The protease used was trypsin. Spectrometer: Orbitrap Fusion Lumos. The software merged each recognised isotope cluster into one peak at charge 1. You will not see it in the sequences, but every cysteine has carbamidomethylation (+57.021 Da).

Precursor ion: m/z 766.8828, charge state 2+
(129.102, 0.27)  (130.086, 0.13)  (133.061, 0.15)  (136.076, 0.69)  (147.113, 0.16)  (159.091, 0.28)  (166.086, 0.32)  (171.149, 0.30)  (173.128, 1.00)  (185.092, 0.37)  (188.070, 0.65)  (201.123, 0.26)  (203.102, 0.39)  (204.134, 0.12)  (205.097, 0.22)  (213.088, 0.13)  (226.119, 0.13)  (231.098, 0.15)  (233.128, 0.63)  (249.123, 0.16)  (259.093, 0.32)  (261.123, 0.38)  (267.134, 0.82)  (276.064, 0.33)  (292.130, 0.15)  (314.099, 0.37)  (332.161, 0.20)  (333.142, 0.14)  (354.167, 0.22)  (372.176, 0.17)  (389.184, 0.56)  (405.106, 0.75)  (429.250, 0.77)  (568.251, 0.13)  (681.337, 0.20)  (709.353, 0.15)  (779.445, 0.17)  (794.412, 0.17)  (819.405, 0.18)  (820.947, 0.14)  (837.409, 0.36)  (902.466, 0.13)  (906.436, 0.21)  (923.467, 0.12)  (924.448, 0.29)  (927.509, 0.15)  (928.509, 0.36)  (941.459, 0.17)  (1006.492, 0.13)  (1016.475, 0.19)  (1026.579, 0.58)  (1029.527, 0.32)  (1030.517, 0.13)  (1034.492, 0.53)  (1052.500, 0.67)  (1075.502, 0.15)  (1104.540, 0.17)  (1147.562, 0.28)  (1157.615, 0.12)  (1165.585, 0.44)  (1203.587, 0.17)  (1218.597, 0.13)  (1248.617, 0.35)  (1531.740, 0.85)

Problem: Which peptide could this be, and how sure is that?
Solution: EELLSHQSQLTTF (99%)

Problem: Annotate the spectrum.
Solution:
y1: 166.086
a2: 231.098
y2-H2O: 249.123
b2: 259.093
y2: 267.134
b3-H2O: 354.167
b3: 372.176
b6: 709.353
b7-H2O: 819.405
b7: 837.409
b8-H2O: 906.436
b8: 924.448
b9-H2O: 1034.492
b9: 1052.500
b10: 1165.585
b11-H2O: 1248.617

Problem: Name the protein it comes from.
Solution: HEAT repeat-containing protein 1 (Heatr1, G3X9B1), residues 1857 to 1869.

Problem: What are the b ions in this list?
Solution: b2, b3, b6, b7, b8, b9 and b10.

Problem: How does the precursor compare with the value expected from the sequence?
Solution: The mass error is -0.5 ppm, as the calculated m/z is 766.8832.